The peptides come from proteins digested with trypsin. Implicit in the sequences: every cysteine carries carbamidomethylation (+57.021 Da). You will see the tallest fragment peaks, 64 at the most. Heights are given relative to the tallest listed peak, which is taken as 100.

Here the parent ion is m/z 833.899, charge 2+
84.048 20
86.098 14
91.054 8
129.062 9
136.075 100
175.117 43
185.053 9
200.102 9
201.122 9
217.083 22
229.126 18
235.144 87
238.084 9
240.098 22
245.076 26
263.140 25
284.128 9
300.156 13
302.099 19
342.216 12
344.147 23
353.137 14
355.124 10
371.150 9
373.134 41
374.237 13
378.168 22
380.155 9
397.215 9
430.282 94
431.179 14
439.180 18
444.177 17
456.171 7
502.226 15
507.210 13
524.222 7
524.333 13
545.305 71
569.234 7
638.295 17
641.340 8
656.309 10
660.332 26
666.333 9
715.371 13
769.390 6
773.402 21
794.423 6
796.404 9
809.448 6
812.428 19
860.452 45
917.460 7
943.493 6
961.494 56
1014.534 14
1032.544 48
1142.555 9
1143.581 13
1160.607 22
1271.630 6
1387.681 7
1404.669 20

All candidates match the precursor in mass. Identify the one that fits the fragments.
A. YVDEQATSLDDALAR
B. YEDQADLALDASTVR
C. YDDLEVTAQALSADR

A. Number of matched b and y ions: 13 for A, 1 for B and 3 for C.

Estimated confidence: confident
Explained peaks:
* 86.10 = imm L/I
* 136.08 = imm Y
* 175.12 = y1
* 200.10 = internal QA
* 201.12 = internal SL
* 217.08 = internal DE-CO
* 229.13 = y2-NH3
* 235.14 = a2
* 245.08 = internal DE
* 263.14 = b2
* 300.16 = internal DAL
* 302.10 = internal DDA
* 342.22 = y3-NH3
* 344.15 = internal VDE
* 355.12 = internal DEQ-H2O
* 373.13 = internal DEQ
* 378.17 = b3
* 430.28 = y4
* 431.18 = internal SLDD
* 444.18 = internal DEQA
* 507.21 = b4
* 545.31 = y5
* 660.33 = y6
* 773.40 = y7
* 860.45 = y8
* 943.49 = y9-H2O
* 961.49 = y9
* 1014.53 = y10-H2O
* 1032.54 = y10
* 1143.58 = y11-NH3
* 1160.61 = y11
* 1271.63 = y12-H2O
* 1404.67 = y13